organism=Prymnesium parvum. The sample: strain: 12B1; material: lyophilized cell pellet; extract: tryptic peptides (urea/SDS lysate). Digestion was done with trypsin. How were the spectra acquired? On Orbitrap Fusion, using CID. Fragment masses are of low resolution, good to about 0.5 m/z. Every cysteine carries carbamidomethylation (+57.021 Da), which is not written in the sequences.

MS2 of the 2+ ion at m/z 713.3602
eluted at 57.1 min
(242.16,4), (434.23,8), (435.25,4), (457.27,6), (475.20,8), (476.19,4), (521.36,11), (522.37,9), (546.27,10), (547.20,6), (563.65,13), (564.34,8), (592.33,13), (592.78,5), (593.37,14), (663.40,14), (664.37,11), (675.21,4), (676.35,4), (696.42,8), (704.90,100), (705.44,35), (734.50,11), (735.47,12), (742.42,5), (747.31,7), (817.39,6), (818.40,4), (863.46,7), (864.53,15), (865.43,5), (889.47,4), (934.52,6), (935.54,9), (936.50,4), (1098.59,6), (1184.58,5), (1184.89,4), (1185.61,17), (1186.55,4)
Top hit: QLSYAEAAASSTVK, 99%
Mods: none; Chemical formula: C61H100N16O23; Cleavages seen: 8 of 13; From protein: Pyruvate kinase (AB1Y20_000413, A0AB34K904); Species: Prymnesium parvum; Stretches of unproven order: Q1-L2, S3-Y4, S11-K14
Annotated peaks: y7 (663.40), y6 (592.33), a7 (735.47), y5 (521.36), y8 (734.50), b5-17 (546.27), y4 (434.23), b4-17 (475.20), y9 (863.46), b8-17 (817.39), y10 (934.52), y12 (1184.58), y12^2+ (592.78), b6-17 (675.21), b8-17 iso1 (818.40), b2 (242.16), b4-17 iso1 (476.19)